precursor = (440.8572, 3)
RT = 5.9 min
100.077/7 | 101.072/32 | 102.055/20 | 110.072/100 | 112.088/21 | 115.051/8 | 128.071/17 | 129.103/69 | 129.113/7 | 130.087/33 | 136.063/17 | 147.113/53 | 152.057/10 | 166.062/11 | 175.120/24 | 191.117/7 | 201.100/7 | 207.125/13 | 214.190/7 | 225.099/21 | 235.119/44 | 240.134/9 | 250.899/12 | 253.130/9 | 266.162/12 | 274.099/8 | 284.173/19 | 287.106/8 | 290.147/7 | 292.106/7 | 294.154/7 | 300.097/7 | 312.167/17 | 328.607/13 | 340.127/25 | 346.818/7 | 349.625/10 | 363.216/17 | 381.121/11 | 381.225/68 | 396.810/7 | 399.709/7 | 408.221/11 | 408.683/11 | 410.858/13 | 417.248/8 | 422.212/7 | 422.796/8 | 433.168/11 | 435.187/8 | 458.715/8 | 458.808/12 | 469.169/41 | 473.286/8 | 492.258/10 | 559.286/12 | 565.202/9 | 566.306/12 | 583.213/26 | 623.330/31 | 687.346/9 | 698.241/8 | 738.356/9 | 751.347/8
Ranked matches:
1. HSDENDGGQPHK | secure, 99%
PTMs: none
Calculated mass: 1319.5491 Da
Precursor error: +0.5 ppm
Bond coverage: 9 of 11
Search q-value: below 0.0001
Protein: Nuclear cap-binding protein subunit 1 (NCBP1, Q09161)
Position in protein: 6-17
Species: Homo sapiens
Measured neutral mass: 1319.550 Da
Ion assignments:
101.072  imm. Q
102.055  imm. E
110.072  imm. H
115.051  internal GG
129.103  y1-H2O
130.087  y1-NH3
147.113  y1
191.117  y3++
207.125  internal PH-CO
225.099  b2
235.119  internal PH
266.162  y2-H2O
284.173  y2
312.167  y6++
340.127  b3
349.625  b6++
363.216  y3-H2O
381.225  y3
435.187  precursor-NH3+++
469.169  b4
492.258  y4-NH3
565.202  b5-H2O
566.306  y5
583.213  b5
623.330  y6
698.241  b6
738.356  y7

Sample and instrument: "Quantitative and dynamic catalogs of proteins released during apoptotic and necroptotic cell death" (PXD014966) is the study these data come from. Material from Homo sapiens was analysed. The sample: time: 7 h; method: label-free. Peptides were generated by digestion with trypsin. Fragmentation = HCD.